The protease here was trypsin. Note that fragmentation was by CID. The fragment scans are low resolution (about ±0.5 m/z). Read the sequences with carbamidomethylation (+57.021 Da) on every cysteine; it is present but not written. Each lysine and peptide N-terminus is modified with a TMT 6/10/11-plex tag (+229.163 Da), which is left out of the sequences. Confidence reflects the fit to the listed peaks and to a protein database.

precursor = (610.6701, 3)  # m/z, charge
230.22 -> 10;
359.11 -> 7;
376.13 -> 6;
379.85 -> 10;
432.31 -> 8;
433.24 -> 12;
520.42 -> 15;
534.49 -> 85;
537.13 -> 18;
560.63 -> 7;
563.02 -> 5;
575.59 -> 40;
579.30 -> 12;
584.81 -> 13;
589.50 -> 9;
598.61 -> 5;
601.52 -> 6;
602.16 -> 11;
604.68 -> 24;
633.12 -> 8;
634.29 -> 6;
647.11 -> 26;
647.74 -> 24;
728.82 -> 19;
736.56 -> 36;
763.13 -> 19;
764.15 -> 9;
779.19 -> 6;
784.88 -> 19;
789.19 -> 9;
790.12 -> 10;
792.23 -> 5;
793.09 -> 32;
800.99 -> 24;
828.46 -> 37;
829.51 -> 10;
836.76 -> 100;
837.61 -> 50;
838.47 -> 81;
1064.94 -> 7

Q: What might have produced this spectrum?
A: EGFFKPEYQAR
Match confidence: 0.99
Competing matches: none close

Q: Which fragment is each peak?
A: [(534.49, "b5++"), (828.46, "b10++"), (736.56, "y10++"), (793.09, "b9++"), (647.74, "b7++"), (604.68, "precursor-H2O+++"), (728.82, "b8++"), (763.13, "y6"), (537.13, "y4"), (764.15, "y6 iso1"), (359.11, "b1"), (560.63, "y7++")]

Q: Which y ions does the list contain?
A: y4, y6, y7 and y10.